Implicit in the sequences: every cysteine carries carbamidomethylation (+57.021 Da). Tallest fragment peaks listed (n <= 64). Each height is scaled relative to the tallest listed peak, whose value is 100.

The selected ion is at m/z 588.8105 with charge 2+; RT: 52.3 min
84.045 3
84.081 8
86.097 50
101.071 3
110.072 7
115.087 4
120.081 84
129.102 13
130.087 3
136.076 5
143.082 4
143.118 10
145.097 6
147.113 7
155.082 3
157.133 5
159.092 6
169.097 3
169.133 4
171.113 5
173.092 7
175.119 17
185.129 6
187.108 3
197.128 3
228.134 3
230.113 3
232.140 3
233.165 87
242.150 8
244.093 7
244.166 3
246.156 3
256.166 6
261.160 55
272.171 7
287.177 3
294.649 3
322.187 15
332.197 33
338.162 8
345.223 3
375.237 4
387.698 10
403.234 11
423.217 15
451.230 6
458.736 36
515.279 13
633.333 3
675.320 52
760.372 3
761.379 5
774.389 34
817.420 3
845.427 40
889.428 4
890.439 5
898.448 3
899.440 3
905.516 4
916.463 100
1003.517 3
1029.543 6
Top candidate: FLAAVSHEFR - 99%
Modified residues: none
Chemical formula: C55H81N15O14
Error: -1.9 ppm
Share of listed intensity explained: 85%
Cleavages seen: 8 of 9
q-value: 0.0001
Observed mass: 1175.606 Da
Stretches of unproven order: S6-H7
What each peak is: y8+ (916.463) | a2+ (233.165) | imm F (120.081) | b2+ (261.160) | y5+ (675.320) | imm L/I (86.097) | y7+ (845.427) | y8++ (458.736) | y6+ (774.389) | b3+ (332.197) | y1+ (175.119) | y2+ (322.187) | y7++ (423.217) | y9++ (515.279) | b4+ (403.234) | y6++ (387.698) | int AV-CO (143.118) | int AAV (242.150) | y5++ (338.162) | imm H (110.072) | y9+ (1029.543) | int LA (185.129) | int LAA (256.166) | y3+ (451.230) | int AV (171.113) | int LA-CO (157.133) | a4+ (375.237) | int AA-CO (115.087) | int AA (143.082) | y8-NH3+ (899.440) | imm E-H2O (84.045) | int VS-H2O (169.097) | y8-H2O+ (898.448) | int VS (187.108)

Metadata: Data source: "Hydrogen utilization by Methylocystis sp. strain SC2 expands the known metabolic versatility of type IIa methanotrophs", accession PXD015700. Source organism: Methylocystis hydrogenophila. Conditions of this sample: strain: SC2; material: cells. Digestion: trypsin. The spectra were recorded on Q Exactive.